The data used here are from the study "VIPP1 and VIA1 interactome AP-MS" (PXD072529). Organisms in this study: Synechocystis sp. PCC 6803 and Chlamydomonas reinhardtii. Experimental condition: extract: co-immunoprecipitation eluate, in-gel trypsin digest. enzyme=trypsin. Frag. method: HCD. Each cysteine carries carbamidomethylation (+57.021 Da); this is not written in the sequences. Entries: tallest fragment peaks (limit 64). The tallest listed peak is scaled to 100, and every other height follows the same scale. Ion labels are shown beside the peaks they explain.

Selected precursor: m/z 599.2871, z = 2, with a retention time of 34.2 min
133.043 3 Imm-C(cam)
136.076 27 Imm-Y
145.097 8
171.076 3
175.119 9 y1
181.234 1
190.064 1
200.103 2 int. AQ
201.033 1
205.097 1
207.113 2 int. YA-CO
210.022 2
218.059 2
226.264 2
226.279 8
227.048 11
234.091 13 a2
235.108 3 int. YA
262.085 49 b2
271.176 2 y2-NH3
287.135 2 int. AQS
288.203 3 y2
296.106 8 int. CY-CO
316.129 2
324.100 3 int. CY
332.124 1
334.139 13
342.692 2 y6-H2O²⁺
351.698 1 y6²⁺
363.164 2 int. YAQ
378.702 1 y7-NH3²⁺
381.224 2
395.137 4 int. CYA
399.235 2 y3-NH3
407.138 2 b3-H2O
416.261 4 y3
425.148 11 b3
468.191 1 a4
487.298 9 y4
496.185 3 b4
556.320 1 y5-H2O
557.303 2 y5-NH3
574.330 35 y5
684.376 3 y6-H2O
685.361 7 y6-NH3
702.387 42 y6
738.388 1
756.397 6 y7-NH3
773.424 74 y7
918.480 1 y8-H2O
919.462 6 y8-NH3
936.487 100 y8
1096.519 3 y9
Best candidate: TCYAQSAQIR
Confidence: very high
Mods: only the fixed ones | Error: -1.0 ppm | Share of listed intensity explained: 88% | Bonds covered: 9 of 9 | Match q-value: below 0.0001 | Protein's organism: Chlamydomonas reinhardtii | Residues whose order the peaks leave open: none